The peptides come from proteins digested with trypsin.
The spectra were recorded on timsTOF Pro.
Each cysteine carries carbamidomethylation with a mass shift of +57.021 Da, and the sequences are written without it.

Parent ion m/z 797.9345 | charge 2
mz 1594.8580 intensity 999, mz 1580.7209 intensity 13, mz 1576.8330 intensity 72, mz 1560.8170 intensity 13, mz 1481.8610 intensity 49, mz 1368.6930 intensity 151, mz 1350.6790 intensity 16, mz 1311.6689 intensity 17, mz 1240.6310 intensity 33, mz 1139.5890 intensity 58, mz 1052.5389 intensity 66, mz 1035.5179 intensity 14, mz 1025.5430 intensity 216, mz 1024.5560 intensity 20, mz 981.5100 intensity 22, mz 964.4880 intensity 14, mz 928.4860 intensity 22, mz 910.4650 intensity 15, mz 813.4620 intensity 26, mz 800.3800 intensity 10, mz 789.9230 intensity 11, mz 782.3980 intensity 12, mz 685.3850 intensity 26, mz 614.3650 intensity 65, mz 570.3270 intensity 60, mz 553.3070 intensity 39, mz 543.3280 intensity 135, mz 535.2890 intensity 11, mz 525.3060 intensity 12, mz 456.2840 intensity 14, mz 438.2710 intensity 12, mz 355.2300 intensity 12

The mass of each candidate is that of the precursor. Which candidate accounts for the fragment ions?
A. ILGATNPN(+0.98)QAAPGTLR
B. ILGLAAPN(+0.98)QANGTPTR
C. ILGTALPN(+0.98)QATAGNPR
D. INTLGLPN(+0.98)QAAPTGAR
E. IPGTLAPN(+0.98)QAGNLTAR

ILGATNPN(+0.98)QAAPGTLR, labeled A. Matching the b and y ions to the spectrum gives 15 for A, 2 for B, 4 for C, 0 for D and 0 for E.

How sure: near certain
Ions assigned: 1594.86 parent, 1025.54 y10, 1368.69 y14, 543.33 y5, 1052.54 b11, 614.37 y6, 570.33 b6, 1139.59 y11, 553.31 b6-NH3, 1240.63 y12, 813.46 y8, 928.49 y9, 981.51 b10, 1311.67 y13, 1350.68 y14-H2O, 910.47 b9, 456.28 b5, 964.49 b10-NH3, 1035.52 b11-NH3, 438.27 b5-H2O, 782.40 b8